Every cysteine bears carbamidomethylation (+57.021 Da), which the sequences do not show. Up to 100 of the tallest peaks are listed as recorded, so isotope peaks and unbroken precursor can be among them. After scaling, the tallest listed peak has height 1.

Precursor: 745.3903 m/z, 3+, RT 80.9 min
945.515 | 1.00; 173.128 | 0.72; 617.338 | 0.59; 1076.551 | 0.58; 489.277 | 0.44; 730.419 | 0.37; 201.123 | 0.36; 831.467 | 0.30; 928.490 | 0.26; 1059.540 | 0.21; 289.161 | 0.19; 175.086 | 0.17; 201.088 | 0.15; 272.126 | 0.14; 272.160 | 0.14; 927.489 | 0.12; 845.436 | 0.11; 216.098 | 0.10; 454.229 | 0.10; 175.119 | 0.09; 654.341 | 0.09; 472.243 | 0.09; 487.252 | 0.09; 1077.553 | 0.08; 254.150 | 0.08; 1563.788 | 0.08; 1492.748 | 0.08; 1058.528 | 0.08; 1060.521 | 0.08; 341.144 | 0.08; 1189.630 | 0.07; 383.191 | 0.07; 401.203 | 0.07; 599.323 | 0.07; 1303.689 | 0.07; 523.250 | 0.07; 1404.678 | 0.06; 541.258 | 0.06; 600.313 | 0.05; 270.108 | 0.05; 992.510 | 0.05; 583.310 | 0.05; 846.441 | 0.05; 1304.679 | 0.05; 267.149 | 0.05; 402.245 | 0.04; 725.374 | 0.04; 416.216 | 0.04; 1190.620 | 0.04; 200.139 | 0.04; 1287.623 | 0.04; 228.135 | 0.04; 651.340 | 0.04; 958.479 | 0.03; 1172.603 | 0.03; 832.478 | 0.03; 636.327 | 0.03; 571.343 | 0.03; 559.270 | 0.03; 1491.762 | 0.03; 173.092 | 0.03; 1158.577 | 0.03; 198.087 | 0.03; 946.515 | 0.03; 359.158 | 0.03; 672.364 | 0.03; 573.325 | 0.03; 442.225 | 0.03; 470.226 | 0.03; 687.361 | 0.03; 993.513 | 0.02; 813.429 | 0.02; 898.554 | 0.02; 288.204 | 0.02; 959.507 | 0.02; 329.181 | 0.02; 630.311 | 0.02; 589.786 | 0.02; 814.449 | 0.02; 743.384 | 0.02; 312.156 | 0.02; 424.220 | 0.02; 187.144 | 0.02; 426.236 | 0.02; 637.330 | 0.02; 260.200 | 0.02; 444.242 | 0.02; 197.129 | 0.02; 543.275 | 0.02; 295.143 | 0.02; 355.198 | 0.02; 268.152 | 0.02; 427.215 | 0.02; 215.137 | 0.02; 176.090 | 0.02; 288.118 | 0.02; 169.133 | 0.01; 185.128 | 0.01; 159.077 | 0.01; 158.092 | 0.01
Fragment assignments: 175.119 = y1 +R | 289.161 = y2 +N | 402.245 = y3 +I | 489.277 = y4 +S | 617.338 = y5 +Q | 730.419 = y6 +L | 831.467 = y7 +T | 945.515 = y8 +N | 1076.551 = y9 +M | 1189.630 = y10 +L | 1303.689 = y11 +N | 1491.762 = y13 +ST | 201.123 = b2 +SI | 272.160 = b3 +A | 401.203 = b4 +E | 472.243 = b5 +A | 559.270 = b6 +S | 672.364 = b7 +I | 743.384 = b8 +A | 158.092 = y1-NH3 | 599.323 = y5-H2O | 600.313 = y5-NH3 | 814.449 = y7-NH3 | 927.489 = y8-H2O | 928.490 = y8-NH3 | 1058.528 = y9-H2O | 1172.603 = y10-NH3 | 254.150 = b3-H2O | 383.191 = b4-H2O | 454.229 = b5-H2O | 541.258 = b6-H2O | 654.341 = b7-H2O | 725.374 = b8-H2O | 173.128 = a2 | 444.242 = a5 | 159.077 = int(AS) | 173.092 = int(AE-CO) | 185.128 = int(IA) | 187.144 = int(TL-CO) | 197.129 = int(TL-H2O) | 198.087 = int(TN-H2O) | 200.139 = int(NL-CO) | 201.088 = int(AE) | 215.137 = int(TL) | 216.098 = int(TN) | 228.135 = int(NL) | 270.108 = int(EAS-H2O) | 272.126 = int(AEA) | 288.118 = int(EAS) | 329.181 = int(TNL) | 359.158 = int(AEAS) | 416.216 = int(STNL) | 832.478 = y7 13C | 946.515 = y8 13C | 1077.553 = y9 13C
Possible sequences: {"SIAEASIASTNLMNTLQSINR": 0.99}
PTMs: none
Calculated mass: 2233.1372 Da
Bond coverage: 18 of 20
Protein's organism: Sordaria macrospora
Observed mass: 2233.149 Da
Residues whose order the peaks leave open: S1-I2, S9-T10

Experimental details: The sample material stems from Sordaria macrospora. Mycelium ground in liquid nitrogen, buffer extraction, ethanol precipitation, trypsin or GluC digestion; fractionated peptides on Ultimate 3000 nanoLC with Q Exactive HF, or unfractionated on Orbitrap Fusion Lumos for label-free quantification and PRM; PEAKS searches. Digestion: trypsin.